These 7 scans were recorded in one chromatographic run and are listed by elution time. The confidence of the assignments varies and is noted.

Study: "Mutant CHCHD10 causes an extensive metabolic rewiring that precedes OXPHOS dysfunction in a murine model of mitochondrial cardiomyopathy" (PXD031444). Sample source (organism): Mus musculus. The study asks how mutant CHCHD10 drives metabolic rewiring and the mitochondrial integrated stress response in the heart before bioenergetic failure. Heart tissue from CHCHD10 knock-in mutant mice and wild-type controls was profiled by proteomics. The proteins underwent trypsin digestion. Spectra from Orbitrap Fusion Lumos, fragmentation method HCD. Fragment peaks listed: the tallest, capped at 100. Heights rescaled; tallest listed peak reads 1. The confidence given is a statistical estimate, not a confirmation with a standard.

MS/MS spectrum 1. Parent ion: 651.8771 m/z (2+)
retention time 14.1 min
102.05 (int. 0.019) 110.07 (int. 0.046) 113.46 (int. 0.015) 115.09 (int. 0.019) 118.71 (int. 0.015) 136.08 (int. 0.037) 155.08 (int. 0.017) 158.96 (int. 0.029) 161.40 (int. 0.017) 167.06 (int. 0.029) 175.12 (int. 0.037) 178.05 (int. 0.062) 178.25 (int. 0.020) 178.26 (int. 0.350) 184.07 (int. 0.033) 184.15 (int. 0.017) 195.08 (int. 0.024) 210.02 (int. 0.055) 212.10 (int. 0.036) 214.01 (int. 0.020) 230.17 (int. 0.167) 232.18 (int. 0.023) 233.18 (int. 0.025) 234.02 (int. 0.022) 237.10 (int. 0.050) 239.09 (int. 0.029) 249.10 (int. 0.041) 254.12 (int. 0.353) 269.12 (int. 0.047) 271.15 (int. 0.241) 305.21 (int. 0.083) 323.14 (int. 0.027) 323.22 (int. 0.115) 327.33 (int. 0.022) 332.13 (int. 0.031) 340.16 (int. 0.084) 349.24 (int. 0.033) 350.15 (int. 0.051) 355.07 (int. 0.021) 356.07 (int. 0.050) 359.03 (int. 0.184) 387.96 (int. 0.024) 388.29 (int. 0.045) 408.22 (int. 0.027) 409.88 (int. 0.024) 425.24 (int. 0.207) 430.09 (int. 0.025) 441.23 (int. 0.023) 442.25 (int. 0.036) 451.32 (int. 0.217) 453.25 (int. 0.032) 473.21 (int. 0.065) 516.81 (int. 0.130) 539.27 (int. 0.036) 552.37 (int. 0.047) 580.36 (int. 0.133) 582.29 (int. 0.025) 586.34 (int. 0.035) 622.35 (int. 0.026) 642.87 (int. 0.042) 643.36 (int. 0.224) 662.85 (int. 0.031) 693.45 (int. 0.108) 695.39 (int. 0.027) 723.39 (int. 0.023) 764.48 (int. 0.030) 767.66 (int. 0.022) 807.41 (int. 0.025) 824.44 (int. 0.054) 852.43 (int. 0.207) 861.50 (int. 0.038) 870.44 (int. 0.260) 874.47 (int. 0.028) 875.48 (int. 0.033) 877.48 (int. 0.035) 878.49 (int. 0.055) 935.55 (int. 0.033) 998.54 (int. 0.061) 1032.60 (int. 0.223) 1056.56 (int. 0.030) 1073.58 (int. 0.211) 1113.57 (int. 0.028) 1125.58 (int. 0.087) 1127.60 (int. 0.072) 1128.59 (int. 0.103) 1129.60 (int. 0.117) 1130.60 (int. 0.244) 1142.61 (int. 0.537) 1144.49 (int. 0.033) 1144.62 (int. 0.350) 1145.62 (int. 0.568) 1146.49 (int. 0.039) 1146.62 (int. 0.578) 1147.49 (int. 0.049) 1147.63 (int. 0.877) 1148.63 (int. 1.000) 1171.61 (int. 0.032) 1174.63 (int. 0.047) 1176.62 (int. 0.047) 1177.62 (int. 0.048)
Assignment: NRPGNALEK(+304.21)
Certainty: 99%
Other possibilities: nothing close
Share of listed intensity explained: 22%; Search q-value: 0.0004
Explained peaks:
- E immonium, 102.05
- b2-NH3+, 254.12
- b2+, 271.15
- whole tag, 305.21
- y1+, 451.32
- y7++, 516.81
- b5+, 539.27
- y2+, 580.36
- y8-NH3++, 586.34
- p-H2O++, 642.87
- p-NH3++, 643.36
- y3+, 693.45
- a7+, 695.39
- b7+, 723.39
- y4+, 764.48
- a8+, 824.44
- b8+, 852.43
- y5-NH3+, 861.50
- y6+, 935.55
- y7+, 1032.60

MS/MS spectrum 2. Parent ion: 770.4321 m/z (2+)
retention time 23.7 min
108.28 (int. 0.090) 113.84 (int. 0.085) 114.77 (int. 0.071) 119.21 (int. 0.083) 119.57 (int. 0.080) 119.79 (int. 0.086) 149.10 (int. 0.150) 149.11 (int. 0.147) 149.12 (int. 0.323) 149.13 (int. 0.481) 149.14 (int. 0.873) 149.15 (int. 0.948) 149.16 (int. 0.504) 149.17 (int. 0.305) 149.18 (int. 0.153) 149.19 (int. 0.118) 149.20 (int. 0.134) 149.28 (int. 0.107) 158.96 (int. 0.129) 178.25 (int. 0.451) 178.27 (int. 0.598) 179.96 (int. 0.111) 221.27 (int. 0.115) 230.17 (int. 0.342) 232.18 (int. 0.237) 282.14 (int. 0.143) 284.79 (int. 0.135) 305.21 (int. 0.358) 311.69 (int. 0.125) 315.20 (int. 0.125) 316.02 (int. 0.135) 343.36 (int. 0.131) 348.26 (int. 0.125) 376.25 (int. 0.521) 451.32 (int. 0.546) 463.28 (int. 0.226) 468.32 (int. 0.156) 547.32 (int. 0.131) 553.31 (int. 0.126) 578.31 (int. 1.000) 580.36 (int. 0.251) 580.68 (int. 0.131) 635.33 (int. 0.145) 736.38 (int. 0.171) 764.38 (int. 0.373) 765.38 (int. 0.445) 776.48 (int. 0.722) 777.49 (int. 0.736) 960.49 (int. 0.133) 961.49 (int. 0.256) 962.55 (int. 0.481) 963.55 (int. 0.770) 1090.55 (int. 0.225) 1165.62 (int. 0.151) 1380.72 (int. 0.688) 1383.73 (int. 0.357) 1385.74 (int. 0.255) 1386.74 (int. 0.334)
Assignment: (+304.21)-ASN(+0.98)GEPVEK(+304.21)
Certainty: 99%
Other possibilities: nothing close
Share of listed intensity explained: 29%; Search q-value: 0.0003
Explained peaks:
- whole tag, 305.21
- a1+, 348.26
- b1+, 376.25
- y1+, 451.32
- b2+, 463.28
- b3+, 578.31
- y2+, 580.36
- b4+, 635.33
- a5+, 736.38
- b5+, 764.38
- y4+, 776.48
- b7+, 960.49
- y6+, 962.55

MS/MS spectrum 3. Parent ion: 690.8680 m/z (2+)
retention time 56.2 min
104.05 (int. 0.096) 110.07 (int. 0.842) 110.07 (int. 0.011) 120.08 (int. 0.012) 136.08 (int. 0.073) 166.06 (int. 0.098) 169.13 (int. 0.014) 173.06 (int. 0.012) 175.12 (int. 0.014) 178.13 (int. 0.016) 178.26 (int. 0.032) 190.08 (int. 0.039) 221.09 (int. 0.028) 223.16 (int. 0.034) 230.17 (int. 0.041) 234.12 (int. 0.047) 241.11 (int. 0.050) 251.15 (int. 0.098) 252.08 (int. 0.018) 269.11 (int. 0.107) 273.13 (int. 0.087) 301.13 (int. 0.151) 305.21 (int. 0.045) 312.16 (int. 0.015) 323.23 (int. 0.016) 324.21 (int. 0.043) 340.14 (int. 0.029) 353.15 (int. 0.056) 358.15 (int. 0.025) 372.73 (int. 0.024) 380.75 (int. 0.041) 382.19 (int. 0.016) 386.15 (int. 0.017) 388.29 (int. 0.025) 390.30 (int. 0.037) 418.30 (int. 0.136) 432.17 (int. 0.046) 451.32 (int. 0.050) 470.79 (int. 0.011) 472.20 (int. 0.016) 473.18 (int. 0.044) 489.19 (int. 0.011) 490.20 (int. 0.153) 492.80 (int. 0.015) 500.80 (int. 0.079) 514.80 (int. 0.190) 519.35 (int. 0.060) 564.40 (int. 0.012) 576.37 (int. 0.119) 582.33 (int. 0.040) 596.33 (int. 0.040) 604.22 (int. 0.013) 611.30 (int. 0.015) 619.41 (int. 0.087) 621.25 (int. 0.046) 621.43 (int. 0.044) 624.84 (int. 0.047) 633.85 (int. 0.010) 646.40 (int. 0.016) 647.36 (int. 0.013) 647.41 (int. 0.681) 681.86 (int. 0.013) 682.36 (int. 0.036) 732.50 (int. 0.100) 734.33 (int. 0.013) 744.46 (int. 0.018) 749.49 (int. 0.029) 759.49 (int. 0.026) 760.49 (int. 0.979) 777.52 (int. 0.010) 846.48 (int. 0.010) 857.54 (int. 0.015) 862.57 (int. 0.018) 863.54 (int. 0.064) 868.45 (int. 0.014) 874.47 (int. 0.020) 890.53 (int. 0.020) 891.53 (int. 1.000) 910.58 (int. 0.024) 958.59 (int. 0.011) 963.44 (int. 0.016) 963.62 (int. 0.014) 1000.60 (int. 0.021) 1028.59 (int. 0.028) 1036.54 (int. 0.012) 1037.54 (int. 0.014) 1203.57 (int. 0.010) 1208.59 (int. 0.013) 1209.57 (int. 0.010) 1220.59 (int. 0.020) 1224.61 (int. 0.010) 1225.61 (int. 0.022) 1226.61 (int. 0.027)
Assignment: (+304.21)-LTGAIMHYGN
Certainty: 99%
Other possibilities: nothing close
Share of listed intensity explained: 81%; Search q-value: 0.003
Explained peaks:
- M immonium, 104.05
- H immonium, 110.07
- Y immonium, 136.08
- y2-NH3+, 173.06
- y2+, 190.08
- int. YG, 221.09
- int. MH-CO, 241.11
- int. MH, 269.11
- int. HY-CO, 273.13
- int. HY, 301.13
- whole tag, 305.21
- y3+, 353.15
- int. HYG, 358.15
- int. IMH, 382.19
- a1+, 390.30
- b1+, 418.30
- int. MHY, 432.17
- y4-H2O+, 472.20
- y4-NH3+, 473.18
- int. MHYG, 489.19
- y4+, 490.20
- b7++, 514.80
- b2+, 519.35
- b3+, 576.37
- b8++, 596.33
- y5-NH3+, 604.22
- a4+, 619.41
- y5+, 621.25
- b9++, 624.84
- b4+, 647.41
- p-H2O++, 681.86
- p-NH3++, 682.36
- a5+, 732.50
- y6+, 734.33
- b5+, 760.49
- a6+, 863.54
- b6+, 891.53
- y9+, 963.44
- a7+, 1000.60
- b7+, 1028.59

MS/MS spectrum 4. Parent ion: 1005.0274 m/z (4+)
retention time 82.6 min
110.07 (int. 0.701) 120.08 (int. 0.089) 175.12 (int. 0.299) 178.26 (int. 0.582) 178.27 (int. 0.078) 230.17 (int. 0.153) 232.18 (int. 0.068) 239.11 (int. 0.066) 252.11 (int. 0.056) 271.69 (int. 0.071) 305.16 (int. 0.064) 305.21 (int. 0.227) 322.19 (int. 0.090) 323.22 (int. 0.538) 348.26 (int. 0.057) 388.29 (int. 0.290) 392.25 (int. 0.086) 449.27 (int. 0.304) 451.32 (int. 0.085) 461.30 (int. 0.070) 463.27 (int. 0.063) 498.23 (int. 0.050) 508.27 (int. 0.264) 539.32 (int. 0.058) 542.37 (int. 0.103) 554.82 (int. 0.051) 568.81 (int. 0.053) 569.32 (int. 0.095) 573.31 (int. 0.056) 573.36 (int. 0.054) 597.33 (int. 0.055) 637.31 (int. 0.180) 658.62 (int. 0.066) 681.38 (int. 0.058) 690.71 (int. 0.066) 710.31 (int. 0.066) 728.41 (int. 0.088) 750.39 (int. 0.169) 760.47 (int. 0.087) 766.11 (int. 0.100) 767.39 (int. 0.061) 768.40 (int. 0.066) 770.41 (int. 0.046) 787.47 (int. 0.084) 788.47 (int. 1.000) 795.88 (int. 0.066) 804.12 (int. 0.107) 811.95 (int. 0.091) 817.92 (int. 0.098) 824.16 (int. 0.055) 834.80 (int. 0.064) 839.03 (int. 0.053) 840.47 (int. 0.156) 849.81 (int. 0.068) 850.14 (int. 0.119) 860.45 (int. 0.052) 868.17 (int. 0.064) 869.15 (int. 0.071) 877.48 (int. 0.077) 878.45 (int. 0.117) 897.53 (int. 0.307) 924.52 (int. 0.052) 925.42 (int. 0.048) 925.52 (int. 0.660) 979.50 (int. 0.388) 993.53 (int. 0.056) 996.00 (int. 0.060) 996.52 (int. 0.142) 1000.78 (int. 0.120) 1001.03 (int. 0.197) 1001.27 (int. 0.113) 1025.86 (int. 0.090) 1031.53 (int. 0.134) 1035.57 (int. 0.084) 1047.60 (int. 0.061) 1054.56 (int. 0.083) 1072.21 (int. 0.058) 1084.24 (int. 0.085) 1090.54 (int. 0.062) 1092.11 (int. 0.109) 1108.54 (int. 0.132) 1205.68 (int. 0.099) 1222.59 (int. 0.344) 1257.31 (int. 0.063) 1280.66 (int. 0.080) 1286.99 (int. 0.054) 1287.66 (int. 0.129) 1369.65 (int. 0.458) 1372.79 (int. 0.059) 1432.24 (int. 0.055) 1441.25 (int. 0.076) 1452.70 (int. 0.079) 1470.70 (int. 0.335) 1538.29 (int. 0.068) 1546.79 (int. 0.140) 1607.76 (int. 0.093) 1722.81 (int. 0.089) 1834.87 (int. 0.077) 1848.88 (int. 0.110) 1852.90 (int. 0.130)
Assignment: (+304.21)-C(+57.02)VIK(+304.21)HPN(-17.03)GTQETILLNHTFNETQIEWFR
Certainty: 45%
Other possibilities: (+304.21)-C(+57.02)VIK(+304.21)HPNGTQ(-17.03)ETILLNHTFNETQIEWFR 25%; another sequence or form 30%
Explained peaks (first sequence):
- H immonium, 110.07
- F immonium, 120.08
- y1+, 175.12
- y2-NH3+, 305.16
- whole tag, 305.21
- y2+, 322.19
- y3+, 508.27
- y4+, 637.31
- b13+++, 690.71
- b14+++, 728.41
- y5+, 750.39
- b15+++, 766.11
- y12-NH3++, 795.88
- b16+++, 804.12
- b17+++, 849.81
- b17+++ M+1, 850.14
- y6-H2O+, 860.45
- y6+, 878.45
- y7+, 979.50
- p-NH3++++, 1000.78
- p-NH3++++ M+1, 1001.03
- b13++, 1035.57
- y8-H2O+, 1090.54
- b14++, 1092.11
- y8+, 1108.54
- b16++, 1205.68
- y9+, 1222.59
- y10+, 1369.65
- y11-H2O+, 1452.70
- y11+, 1470.70
- y12+, 1607.76
- y14+, 1834.87

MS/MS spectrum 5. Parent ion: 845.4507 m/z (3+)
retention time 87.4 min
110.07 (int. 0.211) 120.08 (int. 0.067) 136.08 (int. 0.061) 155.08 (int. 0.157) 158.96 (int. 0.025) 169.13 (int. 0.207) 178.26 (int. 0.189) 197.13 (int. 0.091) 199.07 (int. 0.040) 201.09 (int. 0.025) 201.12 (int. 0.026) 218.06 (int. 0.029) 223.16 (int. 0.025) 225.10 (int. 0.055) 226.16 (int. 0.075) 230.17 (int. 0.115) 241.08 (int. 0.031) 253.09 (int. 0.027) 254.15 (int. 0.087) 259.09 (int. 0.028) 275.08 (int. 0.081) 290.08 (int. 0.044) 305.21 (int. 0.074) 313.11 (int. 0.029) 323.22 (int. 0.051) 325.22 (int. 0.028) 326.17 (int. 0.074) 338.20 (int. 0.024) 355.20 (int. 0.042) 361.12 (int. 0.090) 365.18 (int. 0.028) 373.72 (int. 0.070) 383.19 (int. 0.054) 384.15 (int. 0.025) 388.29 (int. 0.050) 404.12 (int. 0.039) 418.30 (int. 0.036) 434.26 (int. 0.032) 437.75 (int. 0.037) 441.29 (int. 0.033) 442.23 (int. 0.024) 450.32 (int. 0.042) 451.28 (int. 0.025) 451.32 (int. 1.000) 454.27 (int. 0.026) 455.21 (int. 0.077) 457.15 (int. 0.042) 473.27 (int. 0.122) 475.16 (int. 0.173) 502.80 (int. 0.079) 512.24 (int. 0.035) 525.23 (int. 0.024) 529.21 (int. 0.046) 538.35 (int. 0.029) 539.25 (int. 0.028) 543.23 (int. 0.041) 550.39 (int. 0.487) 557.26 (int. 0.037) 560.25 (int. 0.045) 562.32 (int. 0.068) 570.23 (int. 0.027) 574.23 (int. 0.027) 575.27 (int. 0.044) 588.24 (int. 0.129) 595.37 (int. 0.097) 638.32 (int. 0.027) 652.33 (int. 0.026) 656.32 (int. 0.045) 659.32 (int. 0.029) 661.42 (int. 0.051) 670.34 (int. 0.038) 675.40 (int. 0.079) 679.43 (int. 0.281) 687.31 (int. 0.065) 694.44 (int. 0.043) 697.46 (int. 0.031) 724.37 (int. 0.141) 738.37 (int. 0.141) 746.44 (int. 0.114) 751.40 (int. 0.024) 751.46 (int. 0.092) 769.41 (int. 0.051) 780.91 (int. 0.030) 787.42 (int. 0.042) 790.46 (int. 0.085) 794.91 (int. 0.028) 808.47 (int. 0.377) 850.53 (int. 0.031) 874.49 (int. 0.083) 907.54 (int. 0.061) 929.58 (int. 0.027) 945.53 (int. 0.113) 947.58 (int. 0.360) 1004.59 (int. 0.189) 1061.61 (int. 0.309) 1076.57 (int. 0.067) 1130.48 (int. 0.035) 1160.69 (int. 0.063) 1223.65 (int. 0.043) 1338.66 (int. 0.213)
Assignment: GGC(+57.02)EAIVDTGTSLLVGPVEEVK(+304.21)
Certainty: 99%
Other possibilities: nothing close
Share of listed intensity explained: 54%; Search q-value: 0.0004
Explained peaks:
- int. GP, 155.08
- int. PV-CO, 169.13
- int. PV, 197.13
- int. EA, 201.09
- int. SL, 201.12
- int. GC(+57.02), 218.06
- int. EE-H2O, 241.08
- int. VGP, 254.15
- int. EE, 259.09
- b3+, 275.08
- int. C(+57.02)E, 290.08
- whole tag, 305.21
- int. PVE, 326.17
- int. C(+57.02)EA, 361.12
- int. GPVE, 383.19
- b4+, 404.12
- y1+, 451.32
- int. PVEE, 455.21
- b5-H2O+, 457.15
- b5+, 475.16
- y6++, 502.80
- y2+, 550.39
- a6+, 560.25
- b6-H2O+, 570.23
- b6+, 588.24
- a7+, 659.32
- y3-H2O+, 661.42
- y3+, 679.43
- b7+, 687.31
- y4-H2O+, 790.46
- y4+, 808.47
- y5+, 907.54
- y6+, 1004.59
- y7+, 1061.61
- b12-H2O+, 1130.48
- y8+, 1160.69

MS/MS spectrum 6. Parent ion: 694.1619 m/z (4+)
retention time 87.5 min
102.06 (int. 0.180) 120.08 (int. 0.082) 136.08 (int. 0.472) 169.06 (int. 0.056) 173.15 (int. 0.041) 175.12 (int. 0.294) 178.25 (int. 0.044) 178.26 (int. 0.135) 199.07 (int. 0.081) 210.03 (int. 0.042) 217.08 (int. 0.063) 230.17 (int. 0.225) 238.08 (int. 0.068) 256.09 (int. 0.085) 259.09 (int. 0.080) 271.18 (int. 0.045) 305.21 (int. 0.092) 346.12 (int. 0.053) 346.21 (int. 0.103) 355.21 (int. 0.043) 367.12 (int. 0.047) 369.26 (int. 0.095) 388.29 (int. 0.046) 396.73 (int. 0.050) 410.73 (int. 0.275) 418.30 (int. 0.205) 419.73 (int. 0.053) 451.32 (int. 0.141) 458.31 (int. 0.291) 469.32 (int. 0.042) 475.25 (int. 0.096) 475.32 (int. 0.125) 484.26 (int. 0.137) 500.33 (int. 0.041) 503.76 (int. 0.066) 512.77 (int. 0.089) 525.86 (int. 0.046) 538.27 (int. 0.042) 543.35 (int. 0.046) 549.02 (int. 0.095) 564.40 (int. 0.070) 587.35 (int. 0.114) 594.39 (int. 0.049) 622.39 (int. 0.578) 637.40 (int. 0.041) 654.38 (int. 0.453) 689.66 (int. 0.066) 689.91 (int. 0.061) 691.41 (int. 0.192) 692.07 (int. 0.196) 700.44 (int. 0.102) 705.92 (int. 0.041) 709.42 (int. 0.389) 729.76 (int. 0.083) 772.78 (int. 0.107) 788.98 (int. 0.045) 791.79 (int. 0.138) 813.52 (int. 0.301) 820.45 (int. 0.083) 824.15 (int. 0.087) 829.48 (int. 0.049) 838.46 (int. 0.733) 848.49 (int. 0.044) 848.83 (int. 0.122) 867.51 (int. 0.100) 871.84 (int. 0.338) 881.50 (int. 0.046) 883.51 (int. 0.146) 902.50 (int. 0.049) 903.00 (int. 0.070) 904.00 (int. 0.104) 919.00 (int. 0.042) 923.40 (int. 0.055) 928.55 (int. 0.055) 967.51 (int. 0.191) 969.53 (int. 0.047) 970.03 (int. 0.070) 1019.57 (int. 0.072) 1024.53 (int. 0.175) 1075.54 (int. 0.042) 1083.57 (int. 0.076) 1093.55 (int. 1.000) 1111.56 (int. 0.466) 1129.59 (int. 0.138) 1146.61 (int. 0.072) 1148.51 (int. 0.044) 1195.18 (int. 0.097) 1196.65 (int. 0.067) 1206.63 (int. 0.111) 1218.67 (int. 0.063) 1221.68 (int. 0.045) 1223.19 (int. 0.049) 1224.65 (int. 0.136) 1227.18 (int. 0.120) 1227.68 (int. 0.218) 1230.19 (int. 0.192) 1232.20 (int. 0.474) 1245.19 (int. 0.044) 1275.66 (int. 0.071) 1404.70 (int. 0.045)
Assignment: (+304.21)-K(+304.21)VTK(+304.21)EEW(+31.99)DIIEGLIR
Certainty: 90%
Other possibilities: nothing close
Share of listed intensity explained: 25%; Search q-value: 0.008
Explained peaks:
- E immonium, 102.06
- y1+, 175.12
- y2-NH3+, 271.18
- whole tag, 305.21
- b1++, 369.26
- y4+, 458.31
- b3++, 469.32
- b5+++, 500.33
- b6+++, 543.35
- y5+, 587.35
- b8+++, 654.38
- p-H2O++++, 689.66
- p-NH3++++, 689.91
- b9+++, 692.07
- y6+, 700.44
- b10+++, 729.76
- b11+++, 772.78
- b12+++, 791.79
- y7+, 813.52
- b13+++, 829.48
- y12++, 919.00
- y8+, 928.55
- y13++, 969.53
- y13++ M+1, 970.03
- y9-NH3+, 1129.59
- y9+, 1146.61
- y10+, 1275.66
- y11+, 1404.70

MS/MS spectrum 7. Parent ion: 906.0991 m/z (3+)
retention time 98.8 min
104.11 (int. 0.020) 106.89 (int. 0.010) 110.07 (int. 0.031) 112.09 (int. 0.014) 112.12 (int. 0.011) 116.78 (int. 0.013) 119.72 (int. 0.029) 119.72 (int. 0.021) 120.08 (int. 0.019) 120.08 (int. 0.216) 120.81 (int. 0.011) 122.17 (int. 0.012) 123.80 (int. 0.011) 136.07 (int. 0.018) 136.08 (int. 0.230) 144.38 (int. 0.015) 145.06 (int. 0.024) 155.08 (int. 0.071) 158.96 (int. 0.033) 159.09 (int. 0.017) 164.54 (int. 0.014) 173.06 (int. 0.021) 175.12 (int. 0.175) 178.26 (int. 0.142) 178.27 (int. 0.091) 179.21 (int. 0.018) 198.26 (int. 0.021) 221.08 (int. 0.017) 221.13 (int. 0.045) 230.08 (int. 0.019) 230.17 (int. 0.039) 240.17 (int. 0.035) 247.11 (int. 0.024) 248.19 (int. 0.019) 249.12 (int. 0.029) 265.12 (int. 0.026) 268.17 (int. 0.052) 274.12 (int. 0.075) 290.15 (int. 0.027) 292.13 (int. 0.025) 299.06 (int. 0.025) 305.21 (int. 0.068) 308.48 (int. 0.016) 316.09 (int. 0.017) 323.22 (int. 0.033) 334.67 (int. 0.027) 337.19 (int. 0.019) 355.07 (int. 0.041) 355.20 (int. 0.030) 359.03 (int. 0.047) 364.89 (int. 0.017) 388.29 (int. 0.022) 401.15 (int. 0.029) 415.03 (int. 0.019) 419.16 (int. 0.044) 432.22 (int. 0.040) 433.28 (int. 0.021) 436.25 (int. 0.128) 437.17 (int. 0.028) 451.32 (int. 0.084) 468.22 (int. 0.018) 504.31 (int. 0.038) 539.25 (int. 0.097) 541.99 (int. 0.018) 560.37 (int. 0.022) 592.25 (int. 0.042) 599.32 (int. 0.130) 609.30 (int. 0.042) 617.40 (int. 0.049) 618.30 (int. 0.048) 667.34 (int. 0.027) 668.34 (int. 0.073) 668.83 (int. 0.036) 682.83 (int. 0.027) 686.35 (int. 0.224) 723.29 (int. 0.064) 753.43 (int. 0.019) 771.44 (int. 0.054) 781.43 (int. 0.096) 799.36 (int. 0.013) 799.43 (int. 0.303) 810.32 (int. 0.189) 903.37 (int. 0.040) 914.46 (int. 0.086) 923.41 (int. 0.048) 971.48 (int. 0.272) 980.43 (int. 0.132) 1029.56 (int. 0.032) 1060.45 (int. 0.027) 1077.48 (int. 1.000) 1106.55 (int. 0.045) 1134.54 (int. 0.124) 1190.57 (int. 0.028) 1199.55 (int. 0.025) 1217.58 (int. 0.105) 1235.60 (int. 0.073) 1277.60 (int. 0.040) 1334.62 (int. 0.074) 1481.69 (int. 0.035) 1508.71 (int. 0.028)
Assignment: (+304.21)-MYSIN(+0.98)GYTFGSLPGLSMC(+57.02)AADR
Certainty: 99%
Other possibilities: nothing close
Share of listed intensity explained: 75%; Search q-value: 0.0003
Explained peaks:
- R-NH3 immonium, 112.09
- F immonium, 120.08
- Y immonium, 136.08
- int. GS, 145.06
- int. PG, 155.08
- int. N(+0.98)G, 173.06
- y1+, 175.12
- int. TF-CO, 221.13
- int. YT-H2O, 247.11
- int. TF, 249.12
- int. YT, 265.12
- int. LPG, 268.17
- int. FGS-H2O, 274.12
- y2+, 290.15
- int. FGS, 292.13
- whole tag, 305.21
- int. GSLP, 355.20
- y4+, 432.22
- b1+, 436.25
- int. N(+0.98)GYT, 437.17
- y10++, 539.25
- y5+, 592.25
- b2+, 599.32
- b3-H2O+, 668.34
- b3+, 686.35
- y6+, 723.29
- a4+, 771.44
- b4-H2O+, 781.43
- b4+, 799.43
- y7+, 810.32
- b5+, 914.46
- y8+, 923.41
- b6+, 971.48
- y9+, 980.43
- y10-NH3+, 1060.45
- y10+, 1077.48
- a7+, 1106.55
- b7+, 1134.54
- y11+, 1190.57
- b8-H2O+, 1217.58
- b8+, 1235.60
- y12+, 1277.60
- y13+, 1334.62
- y14+, 1481.69
- b11-H2O+, 1508.71